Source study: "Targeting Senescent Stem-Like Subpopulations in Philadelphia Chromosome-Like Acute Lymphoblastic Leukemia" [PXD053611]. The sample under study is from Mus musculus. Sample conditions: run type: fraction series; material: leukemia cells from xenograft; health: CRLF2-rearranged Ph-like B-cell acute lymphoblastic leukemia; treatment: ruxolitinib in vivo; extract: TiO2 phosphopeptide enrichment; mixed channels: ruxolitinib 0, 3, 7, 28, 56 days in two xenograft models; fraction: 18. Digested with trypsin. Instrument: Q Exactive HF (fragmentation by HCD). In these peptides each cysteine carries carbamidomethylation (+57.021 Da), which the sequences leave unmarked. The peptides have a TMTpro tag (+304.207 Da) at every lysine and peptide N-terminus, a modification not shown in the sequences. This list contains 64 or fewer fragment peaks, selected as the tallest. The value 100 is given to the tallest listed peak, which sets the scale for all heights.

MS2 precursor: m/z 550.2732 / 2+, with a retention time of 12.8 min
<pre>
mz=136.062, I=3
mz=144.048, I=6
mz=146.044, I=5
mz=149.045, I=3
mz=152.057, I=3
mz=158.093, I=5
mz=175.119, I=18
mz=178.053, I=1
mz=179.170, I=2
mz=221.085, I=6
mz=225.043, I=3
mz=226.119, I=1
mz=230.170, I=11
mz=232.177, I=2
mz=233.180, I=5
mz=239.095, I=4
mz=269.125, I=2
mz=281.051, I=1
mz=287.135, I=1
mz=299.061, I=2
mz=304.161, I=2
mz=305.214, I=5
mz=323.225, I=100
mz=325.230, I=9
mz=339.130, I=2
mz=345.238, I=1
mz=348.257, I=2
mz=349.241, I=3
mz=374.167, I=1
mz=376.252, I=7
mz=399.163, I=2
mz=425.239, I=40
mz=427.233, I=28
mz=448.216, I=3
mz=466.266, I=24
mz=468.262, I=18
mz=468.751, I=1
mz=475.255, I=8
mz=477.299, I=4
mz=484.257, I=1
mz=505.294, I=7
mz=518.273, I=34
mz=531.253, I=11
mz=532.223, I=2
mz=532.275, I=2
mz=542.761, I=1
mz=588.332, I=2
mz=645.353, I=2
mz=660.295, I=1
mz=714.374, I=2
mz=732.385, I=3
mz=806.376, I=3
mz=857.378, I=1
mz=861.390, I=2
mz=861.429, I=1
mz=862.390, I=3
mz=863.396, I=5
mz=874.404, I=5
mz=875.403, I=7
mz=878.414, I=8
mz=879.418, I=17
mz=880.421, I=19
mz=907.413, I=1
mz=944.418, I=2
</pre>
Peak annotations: [(175.119, "y(1)"), (304.161, "y(2)"), (448.216, "y(4)"), (376.252, "b(1)"), (505.294, "b(2)"), (158.093, "y(1)-NH3"), (287.135, "y(2)-NH3"), (374.167, "y(3)-NH3"), (531.253, "y(5)-CH4SO"), (660.295, "y(6)-CH4SO"), (588.332, "b(3)-CH4SO"), (645.353, "b(4)-CH4SO"), (732.385, "b(5)-CH4SO"), (861.429, "b(6)-CH4SO"), (907.413, "b(6)-H2O"), (348.257, "a(1)"), (477.299, "a(2)"), (518.273, "precursor-CH4SO++"), (305.214, "tag ion")]
Candidate sequences: {"AEM[Oxidation]GSER": "90%"}
Chemical formula: C37[13C]7H75N11[15N]2O17S
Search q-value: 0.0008
From protein: Zinc finger protein Aiolos (Ikzf3, O08900)
Organism: Mus musculus
Observed mass: 1098.532 Da